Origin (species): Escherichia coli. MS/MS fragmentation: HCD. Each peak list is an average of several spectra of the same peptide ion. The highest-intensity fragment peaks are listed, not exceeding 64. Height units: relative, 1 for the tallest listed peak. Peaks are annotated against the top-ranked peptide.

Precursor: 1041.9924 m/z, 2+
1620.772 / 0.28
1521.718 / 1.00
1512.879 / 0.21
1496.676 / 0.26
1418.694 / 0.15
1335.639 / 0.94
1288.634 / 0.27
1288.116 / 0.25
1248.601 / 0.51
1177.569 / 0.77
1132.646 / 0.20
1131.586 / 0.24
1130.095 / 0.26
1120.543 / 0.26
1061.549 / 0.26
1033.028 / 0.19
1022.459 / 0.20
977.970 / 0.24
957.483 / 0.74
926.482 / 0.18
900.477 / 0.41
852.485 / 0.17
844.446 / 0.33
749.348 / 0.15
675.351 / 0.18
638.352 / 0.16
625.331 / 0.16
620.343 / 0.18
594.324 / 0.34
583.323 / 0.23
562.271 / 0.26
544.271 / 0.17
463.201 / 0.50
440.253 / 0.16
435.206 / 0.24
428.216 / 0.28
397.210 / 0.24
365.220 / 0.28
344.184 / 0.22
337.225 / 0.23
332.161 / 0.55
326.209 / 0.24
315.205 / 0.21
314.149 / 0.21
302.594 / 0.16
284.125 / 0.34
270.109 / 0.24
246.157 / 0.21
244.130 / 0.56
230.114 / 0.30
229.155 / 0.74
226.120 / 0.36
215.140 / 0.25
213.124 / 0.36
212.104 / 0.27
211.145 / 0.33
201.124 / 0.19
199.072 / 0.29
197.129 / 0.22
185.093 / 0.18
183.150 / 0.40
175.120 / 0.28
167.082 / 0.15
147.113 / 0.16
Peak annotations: 175.120 y1+, 246.157 y2+, 957.483 y9+, 1120.543 y10+, 1177.569 y11+, 1248.601 y12+, 1335.639 y13+, 1521.718 y14+, 185.093 b2+, 332.161 b3+, 463.201 b4+, 562.271 b5+, 167.082 b2-H2O+, 314.149 b3-H2O+, 435.206 a4+
Top hit: PSFMVWSAGYGPSPEMLAR
Confidence in the match: 0.99
Intensity explained: 35% | Protein: Iron(3+)-hydroxamate-binding protein FhuD (fhuD, P07822) | Taxon: Escherichia coli | Order taken from the database: P1-S2, G11-L17